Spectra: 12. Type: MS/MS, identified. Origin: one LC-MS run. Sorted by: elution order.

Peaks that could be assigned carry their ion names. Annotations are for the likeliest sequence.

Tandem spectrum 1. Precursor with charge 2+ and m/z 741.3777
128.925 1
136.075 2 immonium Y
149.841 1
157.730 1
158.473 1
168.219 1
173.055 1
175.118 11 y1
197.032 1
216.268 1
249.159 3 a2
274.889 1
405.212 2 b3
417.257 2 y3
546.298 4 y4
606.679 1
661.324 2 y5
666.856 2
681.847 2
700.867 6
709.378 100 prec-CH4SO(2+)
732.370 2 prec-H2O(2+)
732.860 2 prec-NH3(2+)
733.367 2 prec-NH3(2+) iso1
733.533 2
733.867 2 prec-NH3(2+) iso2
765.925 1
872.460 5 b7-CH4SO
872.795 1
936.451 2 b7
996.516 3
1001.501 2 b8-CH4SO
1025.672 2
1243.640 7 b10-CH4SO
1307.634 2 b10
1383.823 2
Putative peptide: YLQM[+15.9949]IRDENKR - 99%
Elemental formula: C62H104N20O20S; Calculated monoisotopic mass: 1480.7456 Da; Share of listed intensity explained: 83%; Bonds covered: 5 of 10; Protein's organism: Flavobacterium johnsoniae

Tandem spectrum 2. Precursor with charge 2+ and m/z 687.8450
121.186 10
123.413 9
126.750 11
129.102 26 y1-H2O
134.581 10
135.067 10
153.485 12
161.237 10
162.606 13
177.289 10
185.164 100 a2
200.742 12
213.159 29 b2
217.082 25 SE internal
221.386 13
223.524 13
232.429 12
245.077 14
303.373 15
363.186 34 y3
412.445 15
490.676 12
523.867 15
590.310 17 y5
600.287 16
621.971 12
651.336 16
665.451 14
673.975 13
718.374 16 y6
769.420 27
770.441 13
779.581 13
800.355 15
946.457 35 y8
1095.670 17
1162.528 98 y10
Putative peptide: IVSENNQNISEK - 90%
Elemental formula: C56H95N17O23; Calculated monoisotopic mass: 1373.6787 Da; Share of listed intensity explained: 50%; Bonds covered: 5 of 11; Protein's organism: Flavobacterium johnsoniae

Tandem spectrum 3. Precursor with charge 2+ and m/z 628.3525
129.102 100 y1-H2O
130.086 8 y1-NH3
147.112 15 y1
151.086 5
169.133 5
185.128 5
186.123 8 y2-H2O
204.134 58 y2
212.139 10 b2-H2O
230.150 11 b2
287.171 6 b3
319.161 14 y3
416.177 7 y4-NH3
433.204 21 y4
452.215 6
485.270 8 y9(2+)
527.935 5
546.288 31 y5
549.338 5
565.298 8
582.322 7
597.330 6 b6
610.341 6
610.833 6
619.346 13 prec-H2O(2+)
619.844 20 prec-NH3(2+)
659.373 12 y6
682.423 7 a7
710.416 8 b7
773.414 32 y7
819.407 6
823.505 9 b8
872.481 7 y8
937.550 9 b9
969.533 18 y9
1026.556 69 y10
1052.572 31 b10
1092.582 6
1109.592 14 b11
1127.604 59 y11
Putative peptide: KTGPVNILNDGK - 99%
Elemental formula: C54H94N16O18; Calculated monoisotopic mass: 1254.6932 Da; Share of listed intensity explained: 90%; Bonds covered: 11 of 11; Protein's organism: Flavobacterium johnsoniae

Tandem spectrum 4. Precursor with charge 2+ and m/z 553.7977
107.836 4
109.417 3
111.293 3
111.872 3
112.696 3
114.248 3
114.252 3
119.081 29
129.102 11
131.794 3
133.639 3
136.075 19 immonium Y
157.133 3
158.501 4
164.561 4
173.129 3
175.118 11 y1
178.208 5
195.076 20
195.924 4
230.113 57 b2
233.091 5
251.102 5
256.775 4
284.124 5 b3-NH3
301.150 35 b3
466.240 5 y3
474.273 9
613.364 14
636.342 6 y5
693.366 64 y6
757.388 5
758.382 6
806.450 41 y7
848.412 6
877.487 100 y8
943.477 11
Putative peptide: TQALGGIQYR - 99%
Elemental formula: C48H79N15O15; Calculated monoisotopic mass: 1105.5880 Da; Share of listed intensity explained: 66%; Bonds covered: 6 of 9; Protein's organism: Flavobacterium johnsoniae

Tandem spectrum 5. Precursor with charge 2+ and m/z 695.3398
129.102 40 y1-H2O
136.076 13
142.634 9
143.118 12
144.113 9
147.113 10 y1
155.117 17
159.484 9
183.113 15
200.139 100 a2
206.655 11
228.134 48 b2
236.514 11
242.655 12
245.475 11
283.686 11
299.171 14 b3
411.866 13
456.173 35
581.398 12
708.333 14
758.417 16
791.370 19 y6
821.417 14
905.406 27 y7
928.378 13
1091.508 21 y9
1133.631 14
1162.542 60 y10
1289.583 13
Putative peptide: NIASVNWNENTK - 90%
Elemental formula: C59H92N18O21; Calculated monoisotopic mass: 1388.6684 Da; Share of listed intensity explained: 54%; Bonds covered: 5 of 11; Protein's organism: Flavobacterium johnsoniae

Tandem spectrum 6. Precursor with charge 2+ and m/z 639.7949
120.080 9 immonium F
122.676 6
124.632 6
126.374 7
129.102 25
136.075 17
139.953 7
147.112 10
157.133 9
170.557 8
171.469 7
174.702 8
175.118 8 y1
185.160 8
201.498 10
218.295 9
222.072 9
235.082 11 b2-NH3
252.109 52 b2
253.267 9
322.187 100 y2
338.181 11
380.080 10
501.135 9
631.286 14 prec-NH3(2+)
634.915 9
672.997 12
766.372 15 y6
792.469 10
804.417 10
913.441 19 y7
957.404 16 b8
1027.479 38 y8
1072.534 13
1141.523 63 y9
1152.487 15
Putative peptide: HNNFELSDFR - 99%
Elemental formula: C56H79N17O18; Calculated monoisotopic mass: 1277.5789 Da; Share of listed intensity explained: 57%; Bonds covered: 6 of 9; Protein's organism: Flavobacterium johnsoniae

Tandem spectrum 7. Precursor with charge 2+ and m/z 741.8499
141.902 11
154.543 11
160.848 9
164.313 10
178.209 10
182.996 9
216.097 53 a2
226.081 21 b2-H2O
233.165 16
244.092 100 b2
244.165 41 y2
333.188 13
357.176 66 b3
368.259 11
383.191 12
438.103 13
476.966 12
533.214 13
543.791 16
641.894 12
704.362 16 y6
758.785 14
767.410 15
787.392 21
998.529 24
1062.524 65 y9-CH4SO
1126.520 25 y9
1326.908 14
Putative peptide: NEIFQM[+15.9949]AM[+15.9949]LEPK - 90%
Elemental formula: C64H103N15O21S2; Calculated monoisotopic mass: 1481.6894 Da; Share of listed intensity explained: 59%; Bonds covered: 4 of 11; Protein's organism: Flavobacterium johnsoniae

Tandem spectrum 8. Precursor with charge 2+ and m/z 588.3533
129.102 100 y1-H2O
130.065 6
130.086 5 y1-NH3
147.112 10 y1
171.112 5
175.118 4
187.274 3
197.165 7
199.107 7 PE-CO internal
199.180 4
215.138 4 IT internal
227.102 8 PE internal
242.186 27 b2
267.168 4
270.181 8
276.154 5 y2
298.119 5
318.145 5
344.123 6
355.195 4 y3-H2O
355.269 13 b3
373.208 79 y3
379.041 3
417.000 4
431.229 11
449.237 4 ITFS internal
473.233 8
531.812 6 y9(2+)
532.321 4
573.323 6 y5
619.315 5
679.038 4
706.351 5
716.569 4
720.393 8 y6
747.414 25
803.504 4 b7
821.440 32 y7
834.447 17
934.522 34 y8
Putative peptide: LKITFSIPEK - 99%
Elemental formula: C56H94N12O15; Calculated monoisotopic mass: 1174.6962 Da; Share of listed intensity explained: 70%; Bonds covered: 8 of 9; Protein's organism: Flavobacterium johnsoniae

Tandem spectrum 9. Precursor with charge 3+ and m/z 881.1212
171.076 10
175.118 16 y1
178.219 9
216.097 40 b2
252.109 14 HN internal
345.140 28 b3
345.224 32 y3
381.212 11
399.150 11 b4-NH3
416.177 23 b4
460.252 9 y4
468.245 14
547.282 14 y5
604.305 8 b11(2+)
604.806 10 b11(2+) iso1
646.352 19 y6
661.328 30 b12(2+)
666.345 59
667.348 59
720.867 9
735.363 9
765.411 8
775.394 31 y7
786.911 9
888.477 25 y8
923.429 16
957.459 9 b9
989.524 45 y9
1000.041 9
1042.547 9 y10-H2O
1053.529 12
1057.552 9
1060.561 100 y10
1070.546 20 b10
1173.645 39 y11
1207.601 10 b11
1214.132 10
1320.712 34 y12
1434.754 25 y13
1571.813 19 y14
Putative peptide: TNEAIDKNAIHNFIATLEVSDAVR - 99%
Elemental formula: C114H185N33O39; Calculated monoisotopic mass: 2640.3507 Da; Share of listed intensity explained: 71%; Bonds covered: 17 of 23; Protein's organism: Flavobacterium johnsoniae

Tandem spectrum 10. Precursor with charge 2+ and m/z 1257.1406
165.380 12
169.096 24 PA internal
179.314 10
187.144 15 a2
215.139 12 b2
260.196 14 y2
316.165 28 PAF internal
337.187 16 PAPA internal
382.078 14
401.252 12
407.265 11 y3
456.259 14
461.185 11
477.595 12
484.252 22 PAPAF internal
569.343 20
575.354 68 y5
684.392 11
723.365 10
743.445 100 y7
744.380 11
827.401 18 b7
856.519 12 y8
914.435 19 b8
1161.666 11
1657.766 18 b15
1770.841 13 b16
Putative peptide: TLVFNHDSWDNGSAIIPAPAFLK - 90%
Elemental formula: C117H173N29O33; Calculated monoisotopic mass: 2512.2751 Da; Share of listed intensity explained: 72%; Bonds covered: 8 of 22; Protein's organism: Flavobacterium johnsoniae

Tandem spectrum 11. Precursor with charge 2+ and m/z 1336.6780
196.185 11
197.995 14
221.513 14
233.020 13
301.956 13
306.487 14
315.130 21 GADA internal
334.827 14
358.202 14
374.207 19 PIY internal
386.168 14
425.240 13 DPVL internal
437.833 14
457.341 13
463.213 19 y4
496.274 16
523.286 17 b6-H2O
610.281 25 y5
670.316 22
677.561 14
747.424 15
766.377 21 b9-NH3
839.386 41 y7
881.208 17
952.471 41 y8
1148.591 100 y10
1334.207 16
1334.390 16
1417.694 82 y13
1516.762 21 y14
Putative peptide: LIGADAAGNPIYVGPDPVLTQFSDNK - 90%
Elemental formula: C120H186N30O39; Calculated monoisotopic mass: 2671.3493 Da; Share of listed intensity explained: 61%; Bonds covered: 7 of 25; Protein's organism: Flavobacterium johnsoniae

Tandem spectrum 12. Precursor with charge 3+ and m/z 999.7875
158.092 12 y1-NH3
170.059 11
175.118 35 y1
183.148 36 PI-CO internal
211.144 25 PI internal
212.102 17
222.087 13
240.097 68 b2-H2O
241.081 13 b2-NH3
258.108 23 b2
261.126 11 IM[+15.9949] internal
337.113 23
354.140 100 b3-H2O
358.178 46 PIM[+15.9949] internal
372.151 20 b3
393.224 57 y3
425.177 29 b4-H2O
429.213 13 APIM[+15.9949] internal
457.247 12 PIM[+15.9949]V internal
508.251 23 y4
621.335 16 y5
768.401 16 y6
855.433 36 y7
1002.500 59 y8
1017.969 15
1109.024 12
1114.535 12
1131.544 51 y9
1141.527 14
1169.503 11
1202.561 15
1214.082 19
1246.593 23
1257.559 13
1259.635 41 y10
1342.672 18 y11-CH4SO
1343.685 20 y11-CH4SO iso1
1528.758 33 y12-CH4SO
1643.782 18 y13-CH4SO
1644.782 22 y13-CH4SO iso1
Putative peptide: EQNAPIM[+15.9949]VNNYDWM[+15.9949]KEFSFIDFAR - 90%
Elemental formula: C135H193N33O41S2; Calculated monoisotopic mass: 2996.3473 Da; Share of listed intensity explained: 81%; Bonds covered: 11 of 23; Protein's organism: Flavobacterium johnsoniae

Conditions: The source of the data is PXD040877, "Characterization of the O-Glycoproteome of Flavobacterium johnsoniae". organism=Flavobacterium johnsoniae UW101. Sample conditions: strain: UW101; extract: SDS-PAGE gel bands, trypsin digest. Peptides were produced with trypsin as the protease. Acquired on Orbitrap Fusion Lumos.